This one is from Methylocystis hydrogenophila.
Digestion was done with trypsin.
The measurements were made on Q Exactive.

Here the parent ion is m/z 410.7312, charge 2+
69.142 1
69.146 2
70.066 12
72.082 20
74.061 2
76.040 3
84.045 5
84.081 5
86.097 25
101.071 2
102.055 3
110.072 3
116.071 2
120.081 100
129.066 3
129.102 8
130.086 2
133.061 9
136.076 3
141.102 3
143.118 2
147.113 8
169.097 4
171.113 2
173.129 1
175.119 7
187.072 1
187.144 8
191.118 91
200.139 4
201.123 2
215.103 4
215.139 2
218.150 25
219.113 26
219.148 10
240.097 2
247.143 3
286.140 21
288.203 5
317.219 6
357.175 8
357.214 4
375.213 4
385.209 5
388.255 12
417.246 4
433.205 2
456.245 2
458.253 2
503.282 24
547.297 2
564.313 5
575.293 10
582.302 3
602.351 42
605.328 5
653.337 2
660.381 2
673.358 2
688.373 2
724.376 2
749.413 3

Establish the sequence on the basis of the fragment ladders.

The precursor at m/z 410.7312, charge 2+, has a neutral mass of 819.448 Da.

y ladder, read from the C-terminal end, beginning with water plus a proton (19.018):
y1 147.113: +128.095 = K
y2 218.150: +71.037 = A
y3 317.219: +99.069 = V
y4 388.255: +71.036 = A
y5 503.282: +115.027 = D
y6 602.351: +99.069 = V
y7 749.413: +147.062 = F
The gap from the last y ion to the whole peptide (MH+) is 71.04, which corresponds to A

b series from the N-terminal end, starting value H+ (1.007):
b2 219.113: +218.106 = a mass that would fit A + F
b4 433.205: +214.092 = a mass that would fit D + V

Matched to AFVDAVAK, 819.449 Da calc.

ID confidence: very strong
Marked peaks: Imm-V (72.08), Imm-K-NH3 (84.08), Imm-F (120.08), y1-H2O (129.10), y1-NH3 (130.09), internal AV-CO (143.12), y1 (147.11), internal AV (171.11), internal DA (187.07), a2 (191.12), y2-H2O (200.14), y2-NH3 (201.12), internal VD (215.10), y2 (218.15), b2 (219.11), internal FV-CO (219.15), internal FV (247.14), internal VDA (286.14), y3 (317.22), internal DAVA (357.18), y7++ (375.21), internal VDAV (385.21), y4 (388.26), b4 (433.21), y5 (503.28), y6 (602.35), y7 (749.41)